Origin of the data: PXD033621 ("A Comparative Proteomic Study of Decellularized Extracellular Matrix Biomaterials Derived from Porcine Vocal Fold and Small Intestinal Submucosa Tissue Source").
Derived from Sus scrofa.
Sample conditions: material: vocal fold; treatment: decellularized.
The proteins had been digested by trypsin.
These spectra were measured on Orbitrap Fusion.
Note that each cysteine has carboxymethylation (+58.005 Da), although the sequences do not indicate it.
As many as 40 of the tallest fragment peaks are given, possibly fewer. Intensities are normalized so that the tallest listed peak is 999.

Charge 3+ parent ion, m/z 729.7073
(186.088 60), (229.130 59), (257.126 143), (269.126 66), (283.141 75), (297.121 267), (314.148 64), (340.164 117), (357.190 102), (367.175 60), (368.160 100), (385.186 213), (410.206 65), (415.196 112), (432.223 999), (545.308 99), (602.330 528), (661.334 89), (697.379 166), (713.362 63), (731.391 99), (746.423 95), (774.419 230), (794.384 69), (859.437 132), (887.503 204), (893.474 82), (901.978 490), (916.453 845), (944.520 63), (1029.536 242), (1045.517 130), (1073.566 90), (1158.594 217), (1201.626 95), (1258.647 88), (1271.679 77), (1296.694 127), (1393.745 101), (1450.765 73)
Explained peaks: 186.088 -> QG internal; 229.130 -> a3; 257.126 -> b3; 283.141 -> GAPG internal; 297.121 -> b4-NH3; 314.148 -> b4; 357.190 -> a5; 367.175 -> b5-H2O; 368.160 -> b5-NH3; 385.186 -> b5; 410.206 -> PGPTG internal; 415.196 -> y4-NH3; 432.223 -> y4; 545.308 -> y5; 602.330 -> y6; 697.379 -> y14 2+; 713.362 -> y7-NH3; 794.384 -> b10; 859.437 -> y8; 901.978 -> y19 2+; 916.453 -> y9; 1029.536 -> y10; 1045.517 -> b13; 1158.594 -> b14; 1271.679 -> b15; 1296.694 -> y13; 1393.745 -> y14; 1450.765 -> y15
Best hit: GAQGAPGPTGPPGLIGEQGIP(ox)GSR
Certainty: 0.70
Could also be: anything else (0.30)